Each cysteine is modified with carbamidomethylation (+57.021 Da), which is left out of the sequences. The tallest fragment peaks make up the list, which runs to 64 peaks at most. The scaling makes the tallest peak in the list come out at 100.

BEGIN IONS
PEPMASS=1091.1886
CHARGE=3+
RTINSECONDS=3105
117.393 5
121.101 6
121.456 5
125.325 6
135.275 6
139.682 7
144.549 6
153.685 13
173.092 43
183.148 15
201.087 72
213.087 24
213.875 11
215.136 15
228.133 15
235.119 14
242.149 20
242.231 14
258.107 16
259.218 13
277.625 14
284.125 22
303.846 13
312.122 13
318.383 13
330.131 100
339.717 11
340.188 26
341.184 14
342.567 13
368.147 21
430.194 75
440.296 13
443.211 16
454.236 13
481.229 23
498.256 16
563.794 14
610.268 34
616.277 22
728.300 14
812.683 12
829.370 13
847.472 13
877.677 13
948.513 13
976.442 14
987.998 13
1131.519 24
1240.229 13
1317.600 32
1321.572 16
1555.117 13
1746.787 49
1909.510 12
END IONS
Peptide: AEEIQEESGVLNLLPSLQHSQHSEWPDAGA
P(correct): 90%
Modified residues: none; Calculated mass: 3270.5429 Da; Precursor mass error: +0.3 ppm; Share of listed intensity explained: 41%; Neutral mass: 3270.544 Da; Order not shown by the fragments: A1-E2, Q5-E7, S8-L14, P15-Q18, H19-E24, P26-A30
Peak labels:
173.092: a(2)
201.087: b(2)
284.125: internal PDA
312.122: b(3)-H2O
330.131: b(3)
430.194: y(5)
443.211: b(4)
616.277: y(6)
829.370: b(7)
1321.572: y(12)
1746.787: y(16)

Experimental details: Sample details: run type: standard. Peptides were fragmented with HCD. Sample: chemically synthesised peptides.